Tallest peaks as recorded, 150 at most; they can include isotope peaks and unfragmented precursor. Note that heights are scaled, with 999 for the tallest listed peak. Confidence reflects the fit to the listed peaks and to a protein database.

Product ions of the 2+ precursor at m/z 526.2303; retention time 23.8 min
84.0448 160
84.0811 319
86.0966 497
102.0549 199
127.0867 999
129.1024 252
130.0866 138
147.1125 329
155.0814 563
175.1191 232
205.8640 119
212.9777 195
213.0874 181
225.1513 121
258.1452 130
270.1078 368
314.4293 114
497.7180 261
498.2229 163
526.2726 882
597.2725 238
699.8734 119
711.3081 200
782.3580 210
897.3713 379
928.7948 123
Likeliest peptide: GPDANC[+71.0371]FEK (prob. 99%)
Theoretical neutral mass: 1050.4440 Da
Precursor error: +1.9 ppm
Matched intensity: 68%
Backbone bonds with an ion: 6 of 8
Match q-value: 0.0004
Measured neutral mass: 1050.446 Da
Order taken from the database: C6-E8
Peak assignments: 84.0448 -> imm. E-H2O, 84.0811 -> imm. K-NH3, 102.0549 -> imm. E, 127.0867 -> a2, 129.1024 -> y1-H2O, 130.0866 -> y1-NH3, 147.1125 -> y1, 155.0814 -> b2, 213.0874 -> PD internal, 258.1452 -> y2-H2O, 270.1078 -> b3, 497.7180 -> y8²⁺, 498.2229 -> y8²⁺ isotope, 597.2725 -> y4, 711.3081 -> y5, 782.3580 -> y6, 897.3713 -> y7

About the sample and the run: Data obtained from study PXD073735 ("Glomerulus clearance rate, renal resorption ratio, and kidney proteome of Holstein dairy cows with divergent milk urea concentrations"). Species of origin: Bos taurus. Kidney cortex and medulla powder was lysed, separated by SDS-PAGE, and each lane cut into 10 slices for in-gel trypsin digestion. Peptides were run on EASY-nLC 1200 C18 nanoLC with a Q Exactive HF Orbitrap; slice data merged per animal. The sample: strain: German Holstein; material: kidney cortex and medulla; medium: total mixed ration, 15% crude protein. Protease: trypsin. Spectra from Q Exactive HF.